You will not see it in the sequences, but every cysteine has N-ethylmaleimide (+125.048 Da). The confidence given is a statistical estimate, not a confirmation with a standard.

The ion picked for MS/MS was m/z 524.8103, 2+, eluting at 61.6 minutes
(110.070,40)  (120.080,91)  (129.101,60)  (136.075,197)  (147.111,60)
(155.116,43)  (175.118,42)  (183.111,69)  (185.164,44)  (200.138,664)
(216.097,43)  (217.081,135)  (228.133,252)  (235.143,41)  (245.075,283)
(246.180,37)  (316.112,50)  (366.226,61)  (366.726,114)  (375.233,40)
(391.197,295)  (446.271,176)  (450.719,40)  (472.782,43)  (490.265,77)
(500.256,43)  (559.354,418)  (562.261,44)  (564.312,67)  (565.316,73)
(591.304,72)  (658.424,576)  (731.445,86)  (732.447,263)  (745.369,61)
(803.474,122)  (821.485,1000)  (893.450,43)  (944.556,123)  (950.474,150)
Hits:
- NLYVIAVTR [very strong, 99%]
Modified residues: none | Precursor mass error: -1.6 ppm | Bond coverage: 6 of 8 | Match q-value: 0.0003 | Residues the ladder does not order: N1-L2, V7-T8
Explained peaks: 821.485 y7 | 200.138 a2 | 658.424 y6 | 559.354 y5 | 391.197 b3 | 228.133 b2 | 136.075 immonium Y | 446.271 y4 | 803.474 y7-H2O | 490.265 b4 | 175.118 y1 | 375.233 y3

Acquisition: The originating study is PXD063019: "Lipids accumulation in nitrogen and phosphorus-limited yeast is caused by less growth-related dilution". The study's record names Yarrowia lipolytica and Rhodotorula toruloides. Sample conditions: strain: IFO0880; material: cells; method: label-free data-dependent acquisition, Orbitrap Fusion Lumos. Enzymatic digestion was performed using trypsin. Fragmentation type: HCD.